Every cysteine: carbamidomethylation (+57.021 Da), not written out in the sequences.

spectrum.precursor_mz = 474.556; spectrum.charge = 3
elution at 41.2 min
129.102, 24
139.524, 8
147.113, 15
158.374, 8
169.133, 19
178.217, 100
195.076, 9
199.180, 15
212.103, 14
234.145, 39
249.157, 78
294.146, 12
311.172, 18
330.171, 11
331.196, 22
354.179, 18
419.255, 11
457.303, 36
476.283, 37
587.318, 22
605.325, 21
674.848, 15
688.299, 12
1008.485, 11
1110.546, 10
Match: NPVFDDEEK[GG]SK
Confidence in the match: confident, 99%
Competing matches: n/a
PTMs: a diglycine remnant of ubiquitin on K9
Chemical formula: C60H92N16O24
Calculated monoisotopic mass: 1420.6470 Da
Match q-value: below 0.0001
Protein match: ADP-ribosylation factor-binding protein GGA3 (GGA3, Q9NZ52)
Protein positions: 166-176
Organism: Homo sapiens
Residues whose order the peaks leave open: N1-P2, F4-D6
Peak labels: 147.113 -> y(1); 234.145 -> y(2); 476.283 -> y(3); 605.325 -> y(4); 212.103 -> b(2); 311.172 -> b(3); 688.299 -> b(6); 129.102 -> y(1)-H2O; 587.318 -> y(4)-H2O; 195.076 -> b(2)-NH3; 294.146 -> b(3)-NH3

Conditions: Material from Homo sapiens was analysed. Sample conditions: strain: HEK293T; material: cells; genotype: mysterin RING finger mutant (H4014N) overexpression; extract: K-ε-GG ubiquitin remnant peptide enrichment. Digested with trypsin. Peptides were fragmented with HCD and the spectra were recorded on Orbitrap Fusion Lumos.